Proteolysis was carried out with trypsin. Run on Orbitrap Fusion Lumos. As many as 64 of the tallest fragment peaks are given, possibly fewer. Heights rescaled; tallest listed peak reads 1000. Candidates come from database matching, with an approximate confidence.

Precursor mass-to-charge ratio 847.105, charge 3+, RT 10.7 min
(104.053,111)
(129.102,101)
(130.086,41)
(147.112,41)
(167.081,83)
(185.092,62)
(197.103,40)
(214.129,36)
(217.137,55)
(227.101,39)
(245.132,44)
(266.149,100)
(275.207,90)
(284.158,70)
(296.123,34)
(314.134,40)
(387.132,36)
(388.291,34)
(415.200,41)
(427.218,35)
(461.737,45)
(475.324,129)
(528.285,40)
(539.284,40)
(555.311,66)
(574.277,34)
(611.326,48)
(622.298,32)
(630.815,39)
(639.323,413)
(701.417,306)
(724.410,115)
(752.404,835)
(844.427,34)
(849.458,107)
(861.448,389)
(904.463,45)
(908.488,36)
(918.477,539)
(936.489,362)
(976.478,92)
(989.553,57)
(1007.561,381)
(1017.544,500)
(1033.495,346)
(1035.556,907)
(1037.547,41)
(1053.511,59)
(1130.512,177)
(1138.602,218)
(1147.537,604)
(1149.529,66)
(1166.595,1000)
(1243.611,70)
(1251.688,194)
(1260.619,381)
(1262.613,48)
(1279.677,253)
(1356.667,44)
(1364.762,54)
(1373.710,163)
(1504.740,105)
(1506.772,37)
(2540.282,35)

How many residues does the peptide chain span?
Its length is 24 residues.

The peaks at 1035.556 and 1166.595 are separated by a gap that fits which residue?
With a residue mass of 131.040, methionine (M) matches the gap of 131.039.

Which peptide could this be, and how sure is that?
- GRPGAAELPSVMLLNGDC(cam)PESLKK, probability 99%

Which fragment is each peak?
imm M at 104.053 | y1-H2O at 129.102 | y1-NH3 at 130.086 | y1 at 147.112 | PS-H2O internal at 167.081 | PS internal at 185.092 | b2-NH3 at 197.103 | b2 at 214.129 | ML-CO internal at 217.137 | PE internal at 227.101 | ML internal at 245.132 | PSV-H2O internal at 266.149 | y2 at 275.207 | PSV internal at 284.158 | PES-H2O internal at 296.123 | PES internal at 314.134 | C(cam)PE internal at 387.132 | y3 at 388.291 | PSVM internal at 415.200 | ELPS internal at 427.218 | y4 at 475.324 | PSVML internal at 528.285 | PGAAEL internal at 539.284 | PESLK internal at 555.311 | y10 2+ at 574.277 | a7 at 611.326 | b7-NH3 at 622.298 | y11 2+ at 630.815 | b7 at 639.323 | y6 at 701.417 | a8 at 724.410 | b8 at 752.404 | y7-NH3 at 844.427 | b9 at 849.458 | y7 at 861.448 | a10 at 908.488 | b10-H2O at 918.477 | b10 at 936.489 | y8 at 976.478 | a11 at 1007.561 | b11-H2O at 1017.544 | y9 at 1033.495 | b11 at 1035.556 | y10-NH3 at 1130.512 | a12 at 1138.602 | y10 at 1147.537 | b12 at 1166.595 | a13 at 1251.688 | y11 at 1260.619 | b13 at 1279.677 | y12-NH3 at 1356.667 | y12 at 1373.710 | y13 at 1504.740